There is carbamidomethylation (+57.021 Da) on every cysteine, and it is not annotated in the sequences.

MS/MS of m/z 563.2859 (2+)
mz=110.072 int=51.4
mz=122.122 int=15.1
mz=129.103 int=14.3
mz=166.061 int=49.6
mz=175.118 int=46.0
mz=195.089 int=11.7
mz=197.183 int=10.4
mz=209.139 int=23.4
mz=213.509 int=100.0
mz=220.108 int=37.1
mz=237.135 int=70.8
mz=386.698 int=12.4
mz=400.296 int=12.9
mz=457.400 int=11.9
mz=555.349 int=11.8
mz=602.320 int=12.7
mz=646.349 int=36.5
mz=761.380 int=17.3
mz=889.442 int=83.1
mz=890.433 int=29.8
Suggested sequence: VHGADGVVTDR (90%)
PTMs: none
Molecular formula: C46H76N16O17
Calculated mass: 1124.5574 Da
Mass error: -0.2 ppm
Share of listed intensity explained: 52%
Cleavages seen: 4 of 10
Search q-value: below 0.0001
Source protein: 1,4-alpha-glucan branching enzyme GlgB (glgB, P9WN45)
Position in protein: 201-211
Neutral mass: 1124.557 Da
Residues the ladder does not order: V1-H2, G3-A4, G6-D10
Marked peaks: 110.07 [Imm-H], 175.12 [y1], 195.09 [HG internal], 209.14 [a2], 237.14 [b2], 646.35 [y6], 761.38 [y7], 889.44 [y9]

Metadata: Sampled organism(s): Mycobacterium tuberculosis. Proteogenomic and multi-omics characterisation of Mycobacterium tuberculosis strain RUS_B0, a representative of the Beijing B0/W148 cluster, compared with reference strain H37Rv. Label-free proteomics of cultured cells was combined with genome and RNA-seq data to find expression differences, correct gene start sites and identify new genes; the H37Rv proteome came from a separate dataset. Sample details: material: cells; medium: Middlebrook 7H9 with OADC; extract: whole-cell lysate, in-gel trypsin digest. Digestion was done with trypsin. The mass spectrometer used for acquisition was Q Exactive.